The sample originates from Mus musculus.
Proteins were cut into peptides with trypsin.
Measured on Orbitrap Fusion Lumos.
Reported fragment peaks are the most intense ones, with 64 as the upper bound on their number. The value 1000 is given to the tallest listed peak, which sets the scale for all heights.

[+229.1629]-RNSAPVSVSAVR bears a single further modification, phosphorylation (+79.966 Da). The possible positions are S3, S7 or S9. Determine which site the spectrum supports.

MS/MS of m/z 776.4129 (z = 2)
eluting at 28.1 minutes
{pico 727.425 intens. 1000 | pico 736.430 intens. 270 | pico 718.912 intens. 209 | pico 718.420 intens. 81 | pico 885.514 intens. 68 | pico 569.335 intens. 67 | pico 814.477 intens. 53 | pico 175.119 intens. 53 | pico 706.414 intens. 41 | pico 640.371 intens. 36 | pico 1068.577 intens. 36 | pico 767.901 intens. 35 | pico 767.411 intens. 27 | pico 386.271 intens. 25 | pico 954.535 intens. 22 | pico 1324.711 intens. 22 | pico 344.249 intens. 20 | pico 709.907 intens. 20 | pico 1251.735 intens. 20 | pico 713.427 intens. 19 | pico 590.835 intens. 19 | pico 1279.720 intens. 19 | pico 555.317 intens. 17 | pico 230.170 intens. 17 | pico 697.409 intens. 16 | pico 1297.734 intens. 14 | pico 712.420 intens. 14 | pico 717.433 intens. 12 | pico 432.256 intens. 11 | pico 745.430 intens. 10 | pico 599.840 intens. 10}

Evidence: y8 at 814.477 and y9 at 885.514. Fits S3. Does not fit S7. The fragment evidence, y4 at 432.256, y8 at 814.477 and y9 at 885.514, agrees with S3 but not with S9. The location is S3: [+229.1629]-RNS[+79.9663]APVSVSAVR.

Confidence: very high, 99%
Assigned peaks: 175.12 y1, 432.26 y4, 814.48 y8, 885.51 y9, 386.27 b1, 954.54 y10-H3PO4, 1068.58 y11-H3PO4, 569.34 b3-H3PO4, 640.37 b4-H3PO4, 555.32 b9-H3PO4 2+, 590.84 b10-H3PO4 2+, 1279.72 b11-H3PO4, 727.43 precursor-H3PO4 2+, 767.41 precursor-H2O 2+, 767.90 precursor-NH3 2+, 230.17 cleaved tag